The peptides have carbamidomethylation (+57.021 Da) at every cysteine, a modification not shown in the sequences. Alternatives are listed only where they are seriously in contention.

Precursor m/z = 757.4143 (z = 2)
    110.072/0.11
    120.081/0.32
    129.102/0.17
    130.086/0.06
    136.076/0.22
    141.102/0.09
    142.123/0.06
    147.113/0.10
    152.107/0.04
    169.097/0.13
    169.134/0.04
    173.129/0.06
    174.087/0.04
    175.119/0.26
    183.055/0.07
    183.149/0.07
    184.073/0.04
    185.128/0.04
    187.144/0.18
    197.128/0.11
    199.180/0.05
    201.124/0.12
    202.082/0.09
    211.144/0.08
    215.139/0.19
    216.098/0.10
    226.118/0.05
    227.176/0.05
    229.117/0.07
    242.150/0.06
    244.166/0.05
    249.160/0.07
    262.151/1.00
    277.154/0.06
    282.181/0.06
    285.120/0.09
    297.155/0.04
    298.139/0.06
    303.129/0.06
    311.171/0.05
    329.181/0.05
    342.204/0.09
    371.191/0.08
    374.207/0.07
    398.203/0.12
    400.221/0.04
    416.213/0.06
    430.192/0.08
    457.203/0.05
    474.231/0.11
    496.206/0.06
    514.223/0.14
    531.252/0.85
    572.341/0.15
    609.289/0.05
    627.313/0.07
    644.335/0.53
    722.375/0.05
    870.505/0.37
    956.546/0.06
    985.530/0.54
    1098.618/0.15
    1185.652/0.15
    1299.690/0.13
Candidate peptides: {"LTNSLDLLIGPDSR": 0.99}
Modified residues: none; Chemical formula: C65H112N18O23; Monoisotopic mass: 1512.8148 Da; Precursor error: -0.5 ppm; Matched intensity: 59%; Residues the ladder does not order: L1-T2, D6-I9, P11-D12
Fragment matches:
173.129 → int. SL-CO
174.087 → int. NS-CO
175.119 → y1
184.073 → int. NS-H2O
187.144 → a2
197.128 → b2-H2O
199.180 → int. LL-CO
201.124 → int. SL
202.082 → int. NS
215.139 → b2
216.098 → int. TN
227.176 → int. LL
229.117 → int. LD
262.151 → y2
285.120 → int. TNS-H2O
303.129 → int. TNS
311.171 → b3-H2O
329.181 → b3
342.204 → int. LDL
398.203 → b4-H2O
416.213 → b4
430.192 → int. NSLD
457.203 → y4-NH3
474.231 → y4
514.223 → y5-NH3
531.252 → y5
627.313 → y6-NH3
985.530 → y9
1098.618 → y10
1185.652 → y11
1299.690 → y12

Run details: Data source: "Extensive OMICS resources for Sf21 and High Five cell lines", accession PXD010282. The study's record names Spodoptera frugiperda and Trichoplusia ni. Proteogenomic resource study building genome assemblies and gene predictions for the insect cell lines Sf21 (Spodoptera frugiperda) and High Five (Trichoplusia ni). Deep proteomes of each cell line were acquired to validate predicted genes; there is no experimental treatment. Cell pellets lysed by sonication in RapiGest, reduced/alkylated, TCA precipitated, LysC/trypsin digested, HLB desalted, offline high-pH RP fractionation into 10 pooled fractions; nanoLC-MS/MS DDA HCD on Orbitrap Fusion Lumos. Proteolysis: trypsin. Peaks come from MaxQuant's processed lists, in which most multiply charged fragments are given as 1+.